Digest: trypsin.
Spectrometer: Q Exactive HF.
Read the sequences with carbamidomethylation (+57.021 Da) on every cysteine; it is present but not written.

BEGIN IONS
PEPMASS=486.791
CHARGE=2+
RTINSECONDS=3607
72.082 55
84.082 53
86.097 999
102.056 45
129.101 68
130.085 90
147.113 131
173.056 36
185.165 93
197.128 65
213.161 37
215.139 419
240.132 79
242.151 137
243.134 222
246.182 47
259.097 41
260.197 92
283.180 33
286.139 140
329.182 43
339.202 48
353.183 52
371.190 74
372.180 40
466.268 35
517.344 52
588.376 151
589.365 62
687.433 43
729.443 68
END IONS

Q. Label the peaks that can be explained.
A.
- y1 +K, 147.113
- y2 +L, 260.197
- y5 +GSI, 517.344
- y6 +A, 588.376
- y7 +V, 687.433
- b2 +GD, 173.056
- b3 +L, 286.139
- y1-H2O, 129.101
- y1-NH3, 130.085
- internal-LV-CO, 185.165
- internal-LV, 213.161
- internal-AGSI, 329.182
- V immonium, 72.082
- K-NH3 immonium, 84.082
- L/I immonium, 86.097

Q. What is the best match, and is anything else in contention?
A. GDLVAGSILK - 0.99

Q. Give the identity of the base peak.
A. m/z 86.097 is labelled L/I immonium, which refers to the immonium ion of leucine or isoleucine.

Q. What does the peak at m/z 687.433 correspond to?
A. mz=687.433; ion=y7; description=the last 7 residues (VAGSILK), charge 1+

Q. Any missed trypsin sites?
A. Missed cleavages: none.